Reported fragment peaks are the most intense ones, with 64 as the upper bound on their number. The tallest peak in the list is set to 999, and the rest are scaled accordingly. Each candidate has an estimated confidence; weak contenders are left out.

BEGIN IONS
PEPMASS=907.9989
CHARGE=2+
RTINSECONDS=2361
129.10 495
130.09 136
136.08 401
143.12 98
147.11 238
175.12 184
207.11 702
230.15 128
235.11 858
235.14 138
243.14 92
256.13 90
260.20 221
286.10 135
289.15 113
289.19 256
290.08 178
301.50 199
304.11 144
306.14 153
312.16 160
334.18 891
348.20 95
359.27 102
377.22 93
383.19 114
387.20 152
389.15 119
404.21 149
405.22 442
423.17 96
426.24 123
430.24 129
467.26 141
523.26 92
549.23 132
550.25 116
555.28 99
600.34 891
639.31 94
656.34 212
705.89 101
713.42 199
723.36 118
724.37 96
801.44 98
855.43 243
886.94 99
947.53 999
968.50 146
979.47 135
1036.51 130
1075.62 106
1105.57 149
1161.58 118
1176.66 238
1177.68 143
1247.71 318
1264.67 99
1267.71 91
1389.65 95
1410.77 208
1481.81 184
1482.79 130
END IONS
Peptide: SFVAYATKPHLPVDAAK
Confidence: 99%
Alternatives: none close
Monoisotopic mass: 1813.9727 Da
Precursor mass error: +5.8 ppm
Matched intensity: 62%
Cleavages seen: 12 of 16
Precursor neutral mass: 1813.983 Da
Order not fixed by the main ion series: S1-F2, P9-H10, P12-V13
Matched peaks:
147.11: y1
289.19: y3
404.21: y4
600.34: y6
713.42: y7
947.53: y9
1075.62: y10
1247.71: y12
1410.77: y13
705.89: y13++
1481.81: y14
235.11: b2
334.18: b3
405.22: b4
639.31: b6
129.10: y1-H2O
130.09: y1-NH3
387.20: b4-H2O
207.11: a2
377.22: a4
230.15: internal TK
306.14: internal AYA
312.16: internal PVD
383.19: internal PVDA
136.08: imm Y

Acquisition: The sample originates from Streptomyces peucetius subsp. caesius. The digesting enzyme was trypsin. Instrument: Q Exactive HF (fragmentation by HCD).